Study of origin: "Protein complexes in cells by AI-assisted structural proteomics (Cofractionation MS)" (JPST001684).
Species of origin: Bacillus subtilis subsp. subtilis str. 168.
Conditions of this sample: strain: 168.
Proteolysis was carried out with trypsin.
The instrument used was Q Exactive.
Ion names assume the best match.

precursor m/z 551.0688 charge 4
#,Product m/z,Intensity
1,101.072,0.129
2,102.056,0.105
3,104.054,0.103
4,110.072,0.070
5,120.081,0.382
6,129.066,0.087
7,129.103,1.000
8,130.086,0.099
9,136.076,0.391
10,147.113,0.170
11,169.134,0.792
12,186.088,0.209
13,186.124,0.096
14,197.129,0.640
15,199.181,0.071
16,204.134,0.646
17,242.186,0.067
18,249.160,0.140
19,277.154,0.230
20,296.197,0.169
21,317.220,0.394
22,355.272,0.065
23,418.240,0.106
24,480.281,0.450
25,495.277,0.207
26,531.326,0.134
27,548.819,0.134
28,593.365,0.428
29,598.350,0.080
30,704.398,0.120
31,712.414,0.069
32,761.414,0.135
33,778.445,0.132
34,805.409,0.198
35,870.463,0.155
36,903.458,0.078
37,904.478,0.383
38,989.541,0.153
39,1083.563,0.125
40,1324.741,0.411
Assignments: 147.113: y1 +K, 204.134: y2 +G, 317.220: y3 +L, 480.281: y4 +Y, 593.365: y5 +L, 778.445: y7 +GQ, 242.186: b2 +KI, 355.272: b3 +I, 712.414: b6 +EDL, 548.819: b9²⁺ +VRE, 598.350: b10²⁺ +V, 1324.741: b11 +E, 129.103: y1-H2O, 130.086: y1-NH3, 186.124: y2-H2O, 704.398: y6-NH3, 761.414: y7-NH3, 989.541: y9-NH3, 495.277: y9-NH3²⁺, 169.134: b3-H2O²⁺, 186.088: int. GQ, 249.160: int. LY-CO, 277.154: int. LY, 101.072: immonium Q, 102.056: immonium E, 136.076: immonium Y
Rank 1: KIIEDLVREVEVGQLYLGK
Confidence in the match: very strong, 99%
Mods: none; Chemical formula: C100H169N25O30; Theoretical neutral mass: 2200.2467 Da; Mass error: -0.3 ppm; Cleavages seen: 12 of 18; From protein: Polyribonucleotide nucleotidyltransferase (pnp, P50849); Position in protein: 611-629; Stretches of unproven order: K1-I2, E4-L6, V7-E9, G13-Q14